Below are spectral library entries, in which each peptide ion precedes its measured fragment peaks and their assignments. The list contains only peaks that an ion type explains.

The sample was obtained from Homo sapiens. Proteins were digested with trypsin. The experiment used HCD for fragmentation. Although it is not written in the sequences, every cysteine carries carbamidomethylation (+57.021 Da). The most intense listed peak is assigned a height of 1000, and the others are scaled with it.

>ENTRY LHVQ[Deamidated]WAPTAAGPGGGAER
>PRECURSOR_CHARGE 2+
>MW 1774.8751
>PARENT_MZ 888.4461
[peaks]
110.071 : 80 = imm(H)
175.119 : 60 = y1
209.140 : 16 = internal HV-CO
223.156 : 63 = a2
237.135 : 32 = internal HV
251.150 : 592 = b2
332.209 : 22 = b3-H2O
350.218 : 317 = b3
366.179 : 28 = internal HVQ[Deamidated]
461.252 : 15 = b4-H2O
479.262 : 165 = b4
552.255 : 28 = internal HVQ[Deamidated]W
643.311 : 31 = y7
665.343 : 148 = b5
700.339 : 105 = y8
708.379 : 63 = a6
736.379 : 299 = b6
771.379 : 97 = y9
831.908 : 24 = y17²⁺
832.406 : 31 = y17²⁺ 13C
842.412 : 68 = y10
1040.512 : 1000 = y12
1111.548 : 371 = y13
1297.626 : 278 = y14
1426.666 : 231 = y15
1525.738 : 239 = y16
$$$$
Confidence in the match: near certain, 99%